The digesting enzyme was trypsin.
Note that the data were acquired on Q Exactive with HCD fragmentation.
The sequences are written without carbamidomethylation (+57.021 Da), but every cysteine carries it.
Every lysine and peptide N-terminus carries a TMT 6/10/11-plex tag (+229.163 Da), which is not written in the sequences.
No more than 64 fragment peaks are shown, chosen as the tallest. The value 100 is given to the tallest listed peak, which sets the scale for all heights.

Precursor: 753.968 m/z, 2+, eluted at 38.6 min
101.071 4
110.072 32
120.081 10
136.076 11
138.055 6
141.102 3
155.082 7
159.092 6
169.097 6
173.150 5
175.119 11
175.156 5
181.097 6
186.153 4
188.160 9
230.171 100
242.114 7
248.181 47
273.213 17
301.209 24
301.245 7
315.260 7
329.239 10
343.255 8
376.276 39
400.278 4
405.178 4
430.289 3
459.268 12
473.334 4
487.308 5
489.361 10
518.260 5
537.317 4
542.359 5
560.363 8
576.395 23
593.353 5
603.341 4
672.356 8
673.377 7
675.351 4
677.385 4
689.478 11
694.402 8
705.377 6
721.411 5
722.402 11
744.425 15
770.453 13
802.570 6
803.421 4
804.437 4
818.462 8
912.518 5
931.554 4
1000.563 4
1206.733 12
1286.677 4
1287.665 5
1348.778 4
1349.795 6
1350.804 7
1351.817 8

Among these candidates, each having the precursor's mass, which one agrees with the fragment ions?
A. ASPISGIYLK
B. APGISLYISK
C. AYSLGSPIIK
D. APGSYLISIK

It is D, APGSYLISIK.

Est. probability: 99%
Peaks accounted for:
ion	m/z
y1 +K	376.276
y2 +I	489.361
y3 +S	576.395
y4 +I	689.478
y5 +L	802.570
y9	1206.733
b1 +A	301.209
b5	705.377
b6 +L	818.462
b7 +I	931.554
b8-H2O	1000.563
a1	273.213
a5	677.385
int(PGS)	242.114
int(PGSY)	405.178
int(PGSYL)	518.260
Imm-Y	136.076
whole tag	230.171